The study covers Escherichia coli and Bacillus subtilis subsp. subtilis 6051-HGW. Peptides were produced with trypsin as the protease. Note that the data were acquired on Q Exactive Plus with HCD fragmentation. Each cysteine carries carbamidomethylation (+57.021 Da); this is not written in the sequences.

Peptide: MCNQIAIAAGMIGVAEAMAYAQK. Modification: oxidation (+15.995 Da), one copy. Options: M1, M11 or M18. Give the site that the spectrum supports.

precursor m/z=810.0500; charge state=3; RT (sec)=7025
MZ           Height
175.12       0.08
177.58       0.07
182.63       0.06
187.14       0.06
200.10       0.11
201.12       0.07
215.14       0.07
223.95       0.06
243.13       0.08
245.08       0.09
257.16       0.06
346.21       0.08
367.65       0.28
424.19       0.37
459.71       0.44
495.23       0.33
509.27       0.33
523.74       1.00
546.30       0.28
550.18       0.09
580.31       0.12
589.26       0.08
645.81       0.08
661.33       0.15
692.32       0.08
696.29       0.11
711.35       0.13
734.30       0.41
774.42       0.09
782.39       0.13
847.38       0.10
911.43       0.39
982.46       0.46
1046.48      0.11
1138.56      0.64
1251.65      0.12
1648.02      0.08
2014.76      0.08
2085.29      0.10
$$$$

Compatible with b6 at 734.30, b7 at 847.38 and b10 at 1046.48: M1. Not compatible: M11. For b6 at 734.30, y9 at 982.46 and y11 at 1138.56, M1 gives a match and placement on M18 gives none. M[Oxidation]CNQIAIAAGMIGVAEAMAYAQK, modified at M1.

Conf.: 90%
Annotated peaks:
1138.56  y11
982.46  y9
734.30  b6
911.43  y8
509.27  y4
782.39  y7
711.35  y6
1251.65  y12
580.31  y5
1046.48  b10
200.10  int. AQ
847.38  b7
550.18  b4
346.21  y3
257.16  y2-H2O